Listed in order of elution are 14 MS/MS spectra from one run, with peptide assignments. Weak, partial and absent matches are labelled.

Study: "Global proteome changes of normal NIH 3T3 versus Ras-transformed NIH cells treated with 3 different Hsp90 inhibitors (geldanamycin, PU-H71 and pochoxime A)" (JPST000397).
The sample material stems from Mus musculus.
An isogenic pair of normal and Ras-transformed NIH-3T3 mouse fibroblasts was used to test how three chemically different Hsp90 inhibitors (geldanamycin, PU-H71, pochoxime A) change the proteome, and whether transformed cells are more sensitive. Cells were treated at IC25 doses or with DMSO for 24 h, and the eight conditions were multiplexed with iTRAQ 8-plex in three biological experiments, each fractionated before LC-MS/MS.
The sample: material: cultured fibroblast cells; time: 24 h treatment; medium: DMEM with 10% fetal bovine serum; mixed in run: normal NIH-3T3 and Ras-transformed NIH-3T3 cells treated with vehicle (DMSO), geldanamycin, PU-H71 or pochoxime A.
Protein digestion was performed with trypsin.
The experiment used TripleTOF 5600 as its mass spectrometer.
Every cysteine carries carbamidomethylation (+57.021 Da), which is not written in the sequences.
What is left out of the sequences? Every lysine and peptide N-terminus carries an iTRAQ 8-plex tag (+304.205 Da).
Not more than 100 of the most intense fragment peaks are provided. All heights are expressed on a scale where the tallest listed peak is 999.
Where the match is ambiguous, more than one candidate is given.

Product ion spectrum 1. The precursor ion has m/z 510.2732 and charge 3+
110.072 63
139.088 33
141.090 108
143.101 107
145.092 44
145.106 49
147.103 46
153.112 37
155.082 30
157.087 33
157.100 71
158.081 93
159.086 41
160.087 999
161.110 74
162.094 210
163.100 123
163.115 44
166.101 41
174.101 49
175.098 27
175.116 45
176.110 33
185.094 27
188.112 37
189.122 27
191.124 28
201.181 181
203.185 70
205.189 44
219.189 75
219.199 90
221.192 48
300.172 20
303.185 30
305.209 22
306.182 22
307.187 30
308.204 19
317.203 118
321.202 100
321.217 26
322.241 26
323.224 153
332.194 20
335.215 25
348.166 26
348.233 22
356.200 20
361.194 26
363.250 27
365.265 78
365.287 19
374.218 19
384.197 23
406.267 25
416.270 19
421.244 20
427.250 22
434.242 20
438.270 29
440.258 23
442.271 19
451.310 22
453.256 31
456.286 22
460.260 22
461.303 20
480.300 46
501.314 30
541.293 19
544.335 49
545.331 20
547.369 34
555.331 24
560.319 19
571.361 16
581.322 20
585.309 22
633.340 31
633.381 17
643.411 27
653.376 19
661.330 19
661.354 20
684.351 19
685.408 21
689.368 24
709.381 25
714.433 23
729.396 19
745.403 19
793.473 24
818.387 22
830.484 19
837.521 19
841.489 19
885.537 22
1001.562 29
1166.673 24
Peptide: no peptide assigned

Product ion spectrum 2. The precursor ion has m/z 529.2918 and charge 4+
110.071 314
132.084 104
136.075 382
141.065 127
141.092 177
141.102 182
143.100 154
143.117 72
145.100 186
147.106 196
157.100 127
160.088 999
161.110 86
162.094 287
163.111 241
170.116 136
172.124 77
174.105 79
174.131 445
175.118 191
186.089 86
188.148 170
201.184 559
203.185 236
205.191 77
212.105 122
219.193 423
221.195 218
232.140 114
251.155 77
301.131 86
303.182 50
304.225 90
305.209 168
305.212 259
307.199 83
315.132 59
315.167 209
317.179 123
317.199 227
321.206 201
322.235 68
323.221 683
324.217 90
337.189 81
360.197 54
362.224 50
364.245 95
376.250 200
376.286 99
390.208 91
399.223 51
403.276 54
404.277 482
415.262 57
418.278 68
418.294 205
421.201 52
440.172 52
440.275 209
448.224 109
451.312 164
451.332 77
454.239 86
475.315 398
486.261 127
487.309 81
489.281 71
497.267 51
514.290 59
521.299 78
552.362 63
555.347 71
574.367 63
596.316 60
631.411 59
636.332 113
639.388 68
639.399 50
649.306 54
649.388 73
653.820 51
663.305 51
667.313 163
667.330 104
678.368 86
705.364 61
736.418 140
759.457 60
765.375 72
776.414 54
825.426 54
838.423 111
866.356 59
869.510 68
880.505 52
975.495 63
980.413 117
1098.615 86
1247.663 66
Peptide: no confident match

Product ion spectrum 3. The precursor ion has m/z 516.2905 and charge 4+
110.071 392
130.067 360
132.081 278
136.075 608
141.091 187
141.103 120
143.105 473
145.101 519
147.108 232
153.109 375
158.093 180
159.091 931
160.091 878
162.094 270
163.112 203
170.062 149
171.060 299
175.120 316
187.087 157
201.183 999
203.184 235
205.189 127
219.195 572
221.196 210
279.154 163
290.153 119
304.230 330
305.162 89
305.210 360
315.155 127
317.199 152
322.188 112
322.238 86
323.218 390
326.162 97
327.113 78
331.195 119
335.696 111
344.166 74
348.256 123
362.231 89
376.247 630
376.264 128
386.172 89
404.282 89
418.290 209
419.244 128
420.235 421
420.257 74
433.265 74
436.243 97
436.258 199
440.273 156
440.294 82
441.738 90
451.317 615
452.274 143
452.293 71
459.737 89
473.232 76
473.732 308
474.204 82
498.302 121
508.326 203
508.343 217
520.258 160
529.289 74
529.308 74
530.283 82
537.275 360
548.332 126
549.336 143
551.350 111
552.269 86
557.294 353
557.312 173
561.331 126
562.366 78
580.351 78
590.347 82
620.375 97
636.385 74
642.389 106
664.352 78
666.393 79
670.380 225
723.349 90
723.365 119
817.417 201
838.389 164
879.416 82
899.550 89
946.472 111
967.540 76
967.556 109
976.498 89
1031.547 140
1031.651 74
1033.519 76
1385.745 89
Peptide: unknown

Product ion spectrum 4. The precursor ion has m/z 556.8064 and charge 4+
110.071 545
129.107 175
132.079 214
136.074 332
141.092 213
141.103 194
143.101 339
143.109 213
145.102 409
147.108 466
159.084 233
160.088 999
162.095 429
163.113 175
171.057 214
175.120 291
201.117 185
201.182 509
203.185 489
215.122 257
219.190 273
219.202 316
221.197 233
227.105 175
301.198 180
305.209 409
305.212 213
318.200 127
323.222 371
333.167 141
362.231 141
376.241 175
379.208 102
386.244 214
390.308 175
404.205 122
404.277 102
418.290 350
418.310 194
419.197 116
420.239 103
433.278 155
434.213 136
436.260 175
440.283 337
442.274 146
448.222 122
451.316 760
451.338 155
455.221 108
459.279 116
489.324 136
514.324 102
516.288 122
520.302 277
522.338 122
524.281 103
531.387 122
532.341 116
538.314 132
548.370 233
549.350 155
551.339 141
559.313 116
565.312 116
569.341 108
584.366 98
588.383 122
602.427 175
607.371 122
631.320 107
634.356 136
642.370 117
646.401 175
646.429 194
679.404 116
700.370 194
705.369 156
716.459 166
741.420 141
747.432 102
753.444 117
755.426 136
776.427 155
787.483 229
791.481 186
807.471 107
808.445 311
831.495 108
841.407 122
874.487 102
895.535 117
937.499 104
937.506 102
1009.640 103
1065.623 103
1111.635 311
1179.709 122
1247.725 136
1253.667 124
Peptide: none found

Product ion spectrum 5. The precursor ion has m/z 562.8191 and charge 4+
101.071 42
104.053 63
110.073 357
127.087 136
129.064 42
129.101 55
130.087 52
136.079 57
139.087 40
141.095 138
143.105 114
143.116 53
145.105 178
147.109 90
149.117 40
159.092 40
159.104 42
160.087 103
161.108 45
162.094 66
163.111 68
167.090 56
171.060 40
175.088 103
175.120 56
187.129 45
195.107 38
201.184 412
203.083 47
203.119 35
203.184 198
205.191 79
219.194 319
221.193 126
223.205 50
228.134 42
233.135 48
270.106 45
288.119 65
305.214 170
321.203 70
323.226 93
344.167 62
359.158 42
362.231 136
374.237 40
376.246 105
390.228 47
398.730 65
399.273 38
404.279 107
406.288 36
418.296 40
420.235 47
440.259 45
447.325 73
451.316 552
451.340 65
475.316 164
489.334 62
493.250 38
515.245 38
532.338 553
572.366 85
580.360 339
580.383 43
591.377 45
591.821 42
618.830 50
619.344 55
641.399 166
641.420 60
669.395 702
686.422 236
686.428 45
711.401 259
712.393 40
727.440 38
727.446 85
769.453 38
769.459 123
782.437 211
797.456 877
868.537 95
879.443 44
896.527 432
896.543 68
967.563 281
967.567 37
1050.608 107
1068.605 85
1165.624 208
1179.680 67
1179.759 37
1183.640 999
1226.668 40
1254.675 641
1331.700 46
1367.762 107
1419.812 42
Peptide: GLGHQVATDALVAMEK
ID confidence: near certain, 99%
Taxon: Mus musculus; Order not fixed by the main ion series: none
Peak annotations: b9+ at 1183.640, b5+ at 797.456, b4+ at 669.395, b10+ at 1254.675, b3+ at 532.338, y1+ at 451.316, b6+ at 896.527, immonium H at 110.073, y2+ at 580.360, b7+ at 967.563, y3+ at 711.401, y4+ at 782.437, b9-H2O+ at 1165.624, cleaved tag at 305.214, a4+ at 641.399, b2+ at 475.316, b1+ at 362.231, a5+ at 769.459, b8-H2O+ at 1050.608, b11+ at 1367.762, internal AM-CO at 175.088, b8+ at 1068.605, a2+ at 447.325, internal ATD at 288.119, immonium M at 104.053, b10-H2O++ at 618.830, internal AM at 203.083, b5-H2O++ at 390.228, internal ATD-H2O at 270.106, b6-NH3++ at 440.259, immonium Q at 101.071, internal ATDA at 359.158, internal QV at 228.134

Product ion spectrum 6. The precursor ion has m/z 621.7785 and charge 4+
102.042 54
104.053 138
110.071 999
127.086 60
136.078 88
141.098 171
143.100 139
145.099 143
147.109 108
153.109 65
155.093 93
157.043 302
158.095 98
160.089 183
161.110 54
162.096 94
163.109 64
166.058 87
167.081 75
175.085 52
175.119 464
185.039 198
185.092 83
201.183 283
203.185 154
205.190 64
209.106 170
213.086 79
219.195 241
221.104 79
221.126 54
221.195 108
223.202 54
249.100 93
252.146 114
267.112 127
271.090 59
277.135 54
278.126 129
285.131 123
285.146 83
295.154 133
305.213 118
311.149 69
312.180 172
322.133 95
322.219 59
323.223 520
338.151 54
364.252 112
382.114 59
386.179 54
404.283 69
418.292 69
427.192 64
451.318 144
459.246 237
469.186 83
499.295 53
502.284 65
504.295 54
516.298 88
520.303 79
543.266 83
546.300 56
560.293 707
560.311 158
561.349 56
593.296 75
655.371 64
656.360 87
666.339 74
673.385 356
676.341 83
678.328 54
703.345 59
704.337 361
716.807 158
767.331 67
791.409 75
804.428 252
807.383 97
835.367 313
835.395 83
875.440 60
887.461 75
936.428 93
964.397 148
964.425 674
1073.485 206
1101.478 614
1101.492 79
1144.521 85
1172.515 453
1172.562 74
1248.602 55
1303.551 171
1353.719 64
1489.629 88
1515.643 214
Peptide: unknown

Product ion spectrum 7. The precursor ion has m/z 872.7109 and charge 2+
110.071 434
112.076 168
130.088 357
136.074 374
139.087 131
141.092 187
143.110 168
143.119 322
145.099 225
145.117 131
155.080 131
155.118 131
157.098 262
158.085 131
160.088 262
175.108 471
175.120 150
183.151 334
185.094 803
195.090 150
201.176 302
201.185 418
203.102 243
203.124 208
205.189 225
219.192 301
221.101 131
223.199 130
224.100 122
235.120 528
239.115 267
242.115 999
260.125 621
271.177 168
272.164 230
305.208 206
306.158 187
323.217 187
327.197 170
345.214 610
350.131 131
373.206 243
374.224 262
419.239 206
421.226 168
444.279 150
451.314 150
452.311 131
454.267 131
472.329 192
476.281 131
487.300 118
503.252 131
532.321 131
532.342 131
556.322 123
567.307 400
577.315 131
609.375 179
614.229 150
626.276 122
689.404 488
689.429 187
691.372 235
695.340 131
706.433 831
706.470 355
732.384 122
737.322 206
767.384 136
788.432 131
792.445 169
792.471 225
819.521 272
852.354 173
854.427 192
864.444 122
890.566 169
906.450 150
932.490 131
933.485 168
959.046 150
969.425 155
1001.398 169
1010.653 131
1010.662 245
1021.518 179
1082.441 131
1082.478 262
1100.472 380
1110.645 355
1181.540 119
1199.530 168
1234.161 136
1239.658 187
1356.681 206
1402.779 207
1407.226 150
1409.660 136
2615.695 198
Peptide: unassigned

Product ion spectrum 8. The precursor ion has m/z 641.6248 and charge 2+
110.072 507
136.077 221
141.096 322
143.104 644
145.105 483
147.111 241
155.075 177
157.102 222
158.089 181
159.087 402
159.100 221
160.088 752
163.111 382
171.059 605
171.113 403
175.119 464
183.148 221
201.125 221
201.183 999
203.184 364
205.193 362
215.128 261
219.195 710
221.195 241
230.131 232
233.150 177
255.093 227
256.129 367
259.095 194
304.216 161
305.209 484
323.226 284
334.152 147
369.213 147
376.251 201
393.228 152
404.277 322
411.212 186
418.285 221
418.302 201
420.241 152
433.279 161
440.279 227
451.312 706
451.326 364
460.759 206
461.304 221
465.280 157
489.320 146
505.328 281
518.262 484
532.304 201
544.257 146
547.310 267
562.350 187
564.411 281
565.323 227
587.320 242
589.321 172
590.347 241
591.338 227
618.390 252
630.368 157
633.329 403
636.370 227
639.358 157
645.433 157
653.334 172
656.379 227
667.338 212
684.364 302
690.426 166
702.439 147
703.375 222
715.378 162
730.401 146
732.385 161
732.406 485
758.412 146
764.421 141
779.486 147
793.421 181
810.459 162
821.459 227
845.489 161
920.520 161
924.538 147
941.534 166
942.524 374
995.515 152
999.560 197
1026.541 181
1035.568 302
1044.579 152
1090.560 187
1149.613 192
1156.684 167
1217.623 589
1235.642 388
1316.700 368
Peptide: unknown

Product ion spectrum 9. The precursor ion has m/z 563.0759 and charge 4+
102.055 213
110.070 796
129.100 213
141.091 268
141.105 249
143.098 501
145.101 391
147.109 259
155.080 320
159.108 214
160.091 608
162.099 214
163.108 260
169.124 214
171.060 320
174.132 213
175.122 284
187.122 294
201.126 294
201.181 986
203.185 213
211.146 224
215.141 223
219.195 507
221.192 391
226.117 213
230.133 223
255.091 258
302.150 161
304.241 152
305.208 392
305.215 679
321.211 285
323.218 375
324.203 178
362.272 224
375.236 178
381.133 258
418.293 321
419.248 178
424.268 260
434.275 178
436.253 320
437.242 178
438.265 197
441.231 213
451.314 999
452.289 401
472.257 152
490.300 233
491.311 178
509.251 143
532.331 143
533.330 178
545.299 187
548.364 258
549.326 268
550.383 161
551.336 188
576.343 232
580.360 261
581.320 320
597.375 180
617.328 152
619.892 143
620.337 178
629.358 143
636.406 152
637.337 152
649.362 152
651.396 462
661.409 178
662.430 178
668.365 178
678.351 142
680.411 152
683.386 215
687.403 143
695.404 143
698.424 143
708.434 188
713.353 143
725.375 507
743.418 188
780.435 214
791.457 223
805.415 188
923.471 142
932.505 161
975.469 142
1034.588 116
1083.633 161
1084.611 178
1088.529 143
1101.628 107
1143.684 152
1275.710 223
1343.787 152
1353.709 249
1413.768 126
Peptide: FESGPGAVVHSLLAEK
ID confidence: likely, 75%
Peak annotations: y1+ at 451.314, immonium H at 110.070, b4+ at 725.375, y3+ at 651.396, b1+ at 452.289, b2+ at 581.320, y2+ at 580.360, y13++ at 791.457, immonium E at 102.055, y7++ at 551.336, b12++ at 743.418, y7-NH3+ at 1084.611, b3+ at 668.365, y7-H2O+ at 1083.633

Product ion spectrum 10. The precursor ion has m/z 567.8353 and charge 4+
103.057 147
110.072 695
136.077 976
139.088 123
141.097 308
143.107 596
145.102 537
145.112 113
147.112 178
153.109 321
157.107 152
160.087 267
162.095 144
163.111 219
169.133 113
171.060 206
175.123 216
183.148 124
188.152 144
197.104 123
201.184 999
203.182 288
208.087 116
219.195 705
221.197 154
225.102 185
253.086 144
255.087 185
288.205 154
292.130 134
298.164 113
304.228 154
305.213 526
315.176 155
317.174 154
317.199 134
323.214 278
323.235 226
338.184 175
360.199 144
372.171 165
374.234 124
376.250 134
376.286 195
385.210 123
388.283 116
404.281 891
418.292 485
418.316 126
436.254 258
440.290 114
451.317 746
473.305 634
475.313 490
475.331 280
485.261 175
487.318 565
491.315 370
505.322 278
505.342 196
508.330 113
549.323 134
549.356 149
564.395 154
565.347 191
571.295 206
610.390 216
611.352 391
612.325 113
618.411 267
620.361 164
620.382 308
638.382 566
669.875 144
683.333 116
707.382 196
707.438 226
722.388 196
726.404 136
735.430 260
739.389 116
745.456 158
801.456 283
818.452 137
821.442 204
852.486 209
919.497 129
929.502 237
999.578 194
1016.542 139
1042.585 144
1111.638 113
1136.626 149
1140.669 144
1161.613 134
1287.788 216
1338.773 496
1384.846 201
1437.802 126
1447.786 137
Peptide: unidentified

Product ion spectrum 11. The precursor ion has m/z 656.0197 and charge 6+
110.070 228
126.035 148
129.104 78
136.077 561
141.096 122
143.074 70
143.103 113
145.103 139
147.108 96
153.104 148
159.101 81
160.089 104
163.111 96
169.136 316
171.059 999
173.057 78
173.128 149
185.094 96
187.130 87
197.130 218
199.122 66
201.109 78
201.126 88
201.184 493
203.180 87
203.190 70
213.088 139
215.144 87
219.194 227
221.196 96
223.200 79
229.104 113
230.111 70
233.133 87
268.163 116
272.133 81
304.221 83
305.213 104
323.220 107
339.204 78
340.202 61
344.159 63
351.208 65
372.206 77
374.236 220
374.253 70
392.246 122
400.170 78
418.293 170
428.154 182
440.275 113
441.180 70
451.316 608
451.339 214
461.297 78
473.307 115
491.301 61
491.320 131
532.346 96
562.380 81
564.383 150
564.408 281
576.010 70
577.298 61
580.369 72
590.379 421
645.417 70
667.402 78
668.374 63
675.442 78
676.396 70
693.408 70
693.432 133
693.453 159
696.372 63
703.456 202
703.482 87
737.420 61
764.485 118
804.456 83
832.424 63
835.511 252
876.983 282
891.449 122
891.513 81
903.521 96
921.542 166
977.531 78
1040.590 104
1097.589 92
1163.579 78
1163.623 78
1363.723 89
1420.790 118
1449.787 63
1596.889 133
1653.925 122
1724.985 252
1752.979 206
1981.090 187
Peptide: no reliable match

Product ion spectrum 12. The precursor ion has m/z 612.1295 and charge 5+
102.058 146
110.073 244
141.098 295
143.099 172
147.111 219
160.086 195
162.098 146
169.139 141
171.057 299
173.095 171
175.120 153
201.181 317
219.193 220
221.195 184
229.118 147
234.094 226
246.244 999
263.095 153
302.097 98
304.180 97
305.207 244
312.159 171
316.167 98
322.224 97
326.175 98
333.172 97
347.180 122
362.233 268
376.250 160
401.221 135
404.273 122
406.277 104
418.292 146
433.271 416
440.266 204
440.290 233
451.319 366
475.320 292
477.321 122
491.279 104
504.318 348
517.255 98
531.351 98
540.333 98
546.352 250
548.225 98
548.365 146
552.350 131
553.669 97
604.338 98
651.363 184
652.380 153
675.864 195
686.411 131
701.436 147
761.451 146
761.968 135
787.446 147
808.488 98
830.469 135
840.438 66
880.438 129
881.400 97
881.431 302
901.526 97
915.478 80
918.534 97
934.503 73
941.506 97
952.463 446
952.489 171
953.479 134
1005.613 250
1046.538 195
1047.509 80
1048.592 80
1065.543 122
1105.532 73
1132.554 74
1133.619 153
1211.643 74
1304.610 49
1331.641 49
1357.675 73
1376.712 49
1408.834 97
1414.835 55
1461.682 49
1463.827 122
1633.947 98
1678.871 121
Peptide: not identified

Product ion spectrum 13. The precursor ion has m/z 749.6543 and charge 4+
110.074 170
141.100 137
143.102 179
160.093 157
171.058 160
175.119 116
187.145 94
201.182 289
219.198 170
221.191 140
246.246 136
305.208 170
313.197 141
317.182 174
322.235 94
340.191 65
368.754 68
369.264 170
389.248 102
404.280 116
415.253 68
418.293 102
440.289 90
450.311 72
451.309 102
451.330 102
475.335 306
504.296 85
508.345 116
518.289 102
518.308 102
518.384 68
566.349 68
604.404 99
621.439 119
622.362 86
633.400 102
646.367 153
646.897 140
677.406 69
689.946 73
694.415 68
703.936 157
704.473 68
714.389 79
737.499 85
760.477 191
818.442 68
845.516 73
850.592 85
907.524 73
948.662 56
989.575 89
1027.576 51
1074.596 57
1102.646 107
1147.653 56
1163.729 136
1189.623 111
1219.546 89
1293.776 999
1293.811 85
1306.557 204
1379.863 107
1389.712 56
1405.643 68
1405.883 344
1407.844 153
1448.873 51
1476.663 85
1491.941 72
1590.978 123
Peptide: unidentified

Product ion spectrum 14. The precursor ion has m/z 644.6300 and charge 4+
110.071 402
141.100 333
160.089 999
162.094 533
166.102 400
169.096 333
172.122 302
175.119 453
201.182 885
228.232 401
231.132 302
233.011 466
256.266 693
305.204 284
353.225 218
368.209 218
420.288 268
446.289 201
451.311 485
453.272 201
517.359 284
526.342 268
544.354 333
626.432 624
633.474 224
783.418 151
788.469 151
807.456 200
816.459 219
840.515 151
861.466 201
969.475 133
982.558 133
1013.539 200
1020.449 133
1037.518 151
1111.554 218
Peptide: unknown